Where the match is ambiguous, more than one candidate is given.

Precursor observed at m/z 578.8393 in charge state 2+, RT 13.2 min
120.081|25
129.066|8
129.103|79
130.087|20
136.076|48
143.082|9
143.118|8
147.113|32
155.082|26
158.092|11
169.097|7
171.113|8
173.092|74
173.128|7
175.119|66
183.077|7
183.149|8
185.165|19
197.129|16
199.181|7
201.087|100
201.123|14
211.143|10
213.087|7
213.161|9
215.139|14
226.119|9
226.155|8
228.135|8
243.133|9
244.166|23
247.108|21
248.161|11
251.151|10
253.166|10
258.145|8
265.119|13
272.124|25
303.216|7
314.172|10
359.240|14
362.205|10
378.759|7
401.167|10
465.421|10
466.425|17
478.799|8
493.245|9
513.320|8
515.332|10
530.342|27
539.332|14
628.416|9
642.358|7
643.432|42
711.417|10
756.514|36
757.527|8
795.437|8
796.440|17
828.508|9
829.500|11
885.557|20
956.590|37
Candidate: AEAELLNLRK
Certainty: 99%
Formula: C50H89N15O16 | Error: +2.5 ppm | Taxon: Homo sapiens | Measured neutral mass: 1155.664 Da | Order not shown by the fragments: A1-E2, N7-L8
Fragment annotation:
120.081|25 unknown
129.066|8 unknown
129.103|79 y1-H2O
130.087|20 y1-NH3
136.076|48 unknown
143.082|9 unknown
143.118|8 unknown
147.113|32 y1
155.082|26 unknown
158.092|11 unknown
169.097|7 unknown
171.113|8 unknown
173.092|74 a2
173.128|7 unknown
175.119|66 unknown
183.077|7 b2-H2O
183.149|8 unknown
185.165|19 unknown
197.129|16 unknown
199.181|7 unknown
201.087|100 b2
201.123|14 unknown
211.143|10 unknown
213.087|7 unknown
213.161|9 unknown
215.139|14 unknown
226.119|9 unknown
226.155|8 unknown
228.135|8 unknown
243.133|9 unknown
244.166|23 unknown
247.108|21 unknown
248.161|11 unknown
251.151|10 unknown
253.166|10 unknown
258.145|8 unknown
265.119|13 unknown
272.124|25 b3
303.216|7 y2
314.172|10 internal AEL
359.240|14 unknown
362.205|10 unknown
378.759|7 y6²⁺
401.167|10 b4
465.421|10 unknown
466.425|17 unknown
478.799|8 y8²⁺
493.245|9 unknown
513.320|8 y4-NH3
515.332|10 unknown
530.342|27 y4
539.332|14 unknown
628.416|9 unknown
642.358|7 unknown
643.432|42 y5
711.417|10 unknown
756.514|36 y6
757.527|8 unknown
795.437|8 unknown
796.440|17 unknown
828.508|9 unknown
829.500|11 unknown
885.557|20 y7
956.590|37 y8

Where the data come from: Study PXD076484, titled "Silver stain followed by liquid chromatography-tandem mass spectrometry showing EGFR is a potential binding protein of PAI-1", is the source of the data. The sample comes from Homo sapiens. Conditions of this sample: strain: Panc-1; material: pancreatic ductal adenocarcinoma cells; treatment: pull-down with bait Flag-PAI-1; extract: anti-Flag immunoprecipitate. The sample was digested using trypsin. The measurements used Q Exactive Plus as the mass spectrometer and HCD for fragmentation.